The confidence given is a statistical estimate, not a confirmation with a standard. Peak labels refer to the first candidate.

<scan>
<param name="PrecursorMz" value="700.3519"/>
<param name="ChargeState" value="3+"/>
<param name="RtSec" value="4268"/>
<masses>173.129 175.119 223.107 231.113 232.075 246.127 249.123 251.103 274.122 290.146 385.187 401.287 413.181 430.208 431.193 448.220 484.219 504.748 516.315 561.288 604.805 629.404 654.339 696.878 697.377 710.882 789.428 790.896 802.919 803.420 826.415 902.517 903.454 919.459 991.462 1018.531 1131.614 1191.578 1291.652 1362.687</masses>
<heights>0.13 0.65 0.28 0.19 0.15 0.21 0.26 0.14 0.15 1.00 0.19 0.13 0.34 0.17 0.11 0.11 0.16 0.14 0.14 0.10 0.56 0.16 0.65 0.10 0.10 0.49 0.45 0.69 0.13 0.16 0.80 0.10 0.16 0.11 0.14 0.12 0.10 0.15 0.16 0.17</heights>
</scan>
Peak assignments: 175.119 (y1+), 232.075 (AC(+57.02) internal), 246.127 (C(+57.02)L-CO internal), 249.123 (a2+), 274.122 (C(+57.02)L internal), 290.146 (y2+), 430.208 (b3-H2O+), 431.193 (b3-NH3+), 448.220 (b3+), 504.748 (y8++), 561.288 (y9++), 604.805 (y10++), 654.339 (y11++), 710.882 (y12++), 790.896 (y13++), 826.415 (y14++), 903.454 (y15-NH3++), 991.462 (y8-NH3+), 1191.578 (y10-NH3+)
Rank 1: EFK(+43.01)AC(+57.02)LVSLGYNIRDDR
Conf.: 85%
Chemical formula: C90H143N27O29S | Theoretical neutral mass: 2098.0266 Da | Precursor error: +3.5 ppm | Explained intensity: 65% | Protein match: F-actin cross-linking protein (DPMN_090261, A0A9D4KXE1) | Location: 768-784 | Observed mass: 2098.034 Da | Stretches of unproven order: E1-K3, G10-D15

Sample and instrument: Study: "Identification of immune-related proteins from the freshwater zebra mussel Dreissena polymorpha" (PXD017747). The sample was taken from Dreissena polymorpha. Cleaved with trypsin. Recorded on Q Exactive HF.